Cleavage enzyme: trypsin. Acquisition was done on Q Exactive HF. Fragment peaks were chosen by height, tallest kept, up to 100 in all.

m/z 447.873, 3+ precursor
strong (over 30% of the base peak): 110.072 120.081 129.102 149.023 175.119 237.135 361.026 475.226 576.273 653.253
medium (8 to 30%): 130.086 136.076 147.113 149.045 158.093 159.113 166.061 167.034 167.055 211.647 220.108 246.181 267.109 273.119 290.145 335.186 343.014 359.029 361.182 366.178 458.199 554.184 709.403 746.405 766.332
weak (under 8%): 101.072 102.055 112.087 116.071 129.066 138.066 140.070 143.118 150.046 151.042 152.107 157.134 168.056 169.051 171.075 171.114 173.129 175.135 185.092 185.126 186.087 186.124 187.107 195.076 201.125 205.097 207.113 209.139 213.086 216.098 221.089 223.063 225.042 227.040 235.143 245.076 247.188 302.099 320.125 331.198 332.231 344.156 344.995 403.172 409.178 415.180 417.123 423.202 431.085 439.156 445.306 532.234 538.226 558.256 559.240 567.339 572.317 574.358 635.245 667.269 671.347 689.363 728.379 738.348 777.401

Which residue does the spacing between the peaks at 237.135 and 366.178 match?
The spacing comes out at 129.043. That corresponds to glutamate (E), residue mass 129.043.

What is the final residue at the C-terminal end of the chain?
It is arginine (R).

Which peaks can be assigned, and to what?
y1 +R = 175.119, y2 +D = 290.145, y3 +A = 361.182, y4 +N = 475.226, y5 +T = 576.273, y6 +L = 689.363, b2 +VH = 237.135, b3 +E = 366.178, b4 +G = 423.202, b5 +D = 538.226, b6 +D = 653.253, b7 +L = 766.332, y1-NH3 = 158.093, y2-NH3 = 273.119, y3-NH3 = 344.156, y4-NH3 = 458.199, y5-H2O = 558.256, y5-NH3 = 559.240, y6-H2O = 671.347, b6-H2O = 635.245, a2 = 209.139, int. EGD = 302.099, int. EGDD = 417.123, int. HEGD = 439.156, E immonium = 102.055, H immonium = 110.072, R-NH3 immonium = 112.087

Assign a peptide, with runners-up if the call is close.
VHEGDDLTNADR
Conf.: very strong, 99%
Also possible: nothing close

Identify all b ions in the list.
b2, b3, b4, b5, b6 and b7.

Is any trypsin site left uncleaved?
It has none.

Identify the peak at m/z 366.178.
The peak at m/z 366.178 belongs to b3, i.e. the first 3 residues (VHE), charge 1+.